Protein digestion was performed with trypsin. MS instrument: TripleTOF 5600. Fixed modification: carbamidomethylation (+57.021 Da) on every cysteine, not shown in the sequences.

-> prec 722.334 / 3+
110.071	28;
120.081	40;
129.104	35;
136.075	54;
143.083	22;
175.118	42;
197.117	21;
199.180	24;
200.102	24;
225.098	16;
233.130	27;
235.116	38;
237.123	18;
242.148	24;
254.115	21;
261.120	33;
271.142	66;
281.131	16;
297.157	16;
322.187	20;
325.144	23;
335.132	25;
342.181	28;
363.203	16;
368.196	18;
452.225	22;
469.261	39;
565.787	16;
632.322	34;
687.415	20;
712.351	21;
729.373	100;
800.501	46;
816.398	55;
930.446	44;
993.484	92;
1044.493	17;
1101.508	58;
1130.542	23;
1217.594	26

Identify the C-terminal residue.
Residue: arginine (R).

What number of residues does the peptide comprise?
Number of residues: 20.

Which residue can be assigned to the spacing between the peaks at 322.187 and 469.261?
Observed 147.074, residue mass 147.068, matched to phenylalanine (F).

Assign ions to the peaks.
y5 at 729.373, b3 at 271.142, y9 at 1101.508, y6 at 816.398, Imm-Y at 136.075, y7 at 930.446, y1 at 175.118, Imm-F at 120.081, y3 at 469.261, y4 at 632.322, b4 at 342.181, int. AQ at 200.102, int. AAV at 242.148, b2 at 143.083, y3-NH3 at 452.225, b3-NH3 at 254.115, y5-NH3 at 712.351, y2 at 322.187, y8 at 1044.493

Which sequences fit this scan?
AAQAAVAGYNM(ox)GNNSPYFFR
Probability correct: 0.99

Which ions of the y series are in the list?
y1, y2, y3, y4, y5, y6, y7, y8 and y9.

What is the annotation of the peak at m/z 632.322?
The peak at m/z 632.322 belongs to y4, i.e. the last 4 residues (YFFR), charge 1+.